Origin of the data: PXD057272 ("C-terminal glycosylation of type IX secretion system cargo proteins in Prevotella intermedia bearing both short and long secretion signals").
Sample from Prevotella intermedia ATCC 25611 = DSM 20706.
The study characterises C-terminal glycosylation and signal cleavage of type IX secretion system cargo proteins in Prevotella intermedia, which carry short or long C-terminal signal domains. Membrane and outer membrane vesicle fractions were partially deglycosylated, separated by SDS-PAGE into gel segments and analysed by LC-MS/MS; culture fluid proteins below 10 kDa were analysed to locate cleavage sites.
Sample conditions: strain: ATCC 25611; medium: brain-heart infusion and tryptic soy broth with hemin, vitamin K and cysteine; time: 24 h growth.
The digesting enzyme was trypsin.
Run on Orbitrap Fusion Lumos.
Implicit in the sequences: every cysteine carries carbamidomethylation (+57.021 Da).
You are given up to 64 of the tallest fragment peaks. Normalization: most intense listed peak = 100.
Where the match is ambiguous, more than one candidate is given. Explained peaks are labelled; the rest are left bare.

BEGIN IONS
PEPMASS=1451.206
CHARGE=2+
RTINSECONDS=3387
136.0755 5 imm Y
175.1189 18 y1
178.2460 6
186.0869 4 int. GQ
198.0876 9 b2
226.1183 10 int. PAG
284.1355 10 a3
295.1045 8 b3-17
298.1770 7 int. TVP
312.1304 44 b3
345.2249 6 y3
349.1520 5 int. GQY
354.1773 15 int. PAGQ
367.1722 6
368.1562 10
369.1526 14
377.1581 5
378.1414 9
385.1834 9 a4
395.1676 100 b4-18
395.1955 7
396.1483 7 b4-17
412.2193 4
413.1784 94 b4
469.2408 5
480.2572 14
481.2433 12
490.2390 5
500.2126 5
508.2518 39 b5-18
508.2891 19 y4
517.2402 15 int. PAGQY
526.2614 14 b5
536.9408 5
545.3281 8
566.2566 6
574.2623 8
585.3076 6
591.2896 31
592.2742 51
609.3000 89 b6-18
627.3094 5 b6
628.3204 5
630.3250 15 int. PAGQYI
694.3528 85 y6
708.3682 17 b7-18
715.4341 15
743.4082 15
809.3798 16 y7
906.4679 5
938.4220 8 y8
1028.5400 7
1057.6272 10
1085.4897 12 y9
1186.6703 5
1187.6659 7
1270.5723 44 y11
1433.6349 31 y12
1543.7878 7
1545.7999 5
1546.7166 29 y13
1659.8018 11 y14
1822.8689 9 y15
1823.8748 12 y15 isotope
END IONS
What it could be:
1) [+26.0157]-NGNTITVPAGQYILYGQFEDGEYGIR (90%)
Calculated mass: 2900.3981 Da; Explained intensity: 74%; Backbone bonds with an ion: 17 of 25; Precursor neutral mass: 2900.397 Da; Residues whose order the peaks leave open: N1-G2, V7-Q11, G16-Q17, G21-E22, G24-I25